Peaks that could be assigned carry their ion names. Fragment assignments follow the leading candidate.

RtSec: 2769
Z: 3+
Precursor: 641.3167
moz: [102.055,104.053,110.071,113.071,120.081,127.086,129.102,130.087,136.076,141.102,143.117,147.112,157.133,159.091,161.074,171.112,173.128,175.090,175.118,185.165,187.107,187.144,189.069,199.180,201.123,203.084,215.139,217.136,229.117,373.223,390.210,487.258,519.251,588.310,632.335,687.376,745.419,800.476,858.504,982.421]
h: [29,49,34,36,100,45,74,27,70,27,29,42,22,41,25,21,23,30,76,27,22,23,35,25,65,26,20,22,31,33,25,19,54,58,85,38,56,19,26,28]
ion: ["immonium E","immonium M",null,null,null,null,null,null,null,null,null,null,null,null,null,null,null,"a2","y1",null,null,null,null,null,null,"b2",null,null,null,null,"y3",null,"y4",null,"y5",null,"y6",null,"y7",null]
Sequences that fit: {"AMVSGMSEGDVLILENTR": "90%"}
Monoisotopic mass: 1920.9285 Da
Explained intensity: 30%
Order taken from the database: A1-M2, V3-V11, N16-T17

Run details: The biological source of the sample is Prorocentrum donghaiense. Sample details: material: cells (field phytoplankton); setting: coastal sea, dinoflagellate bloom area; extract: tryptic peptides, high-pH reversed-phase fraction. Digestion protease: trypsin. Fragment spectra were generated by HCD and measured on Q Exactive HF.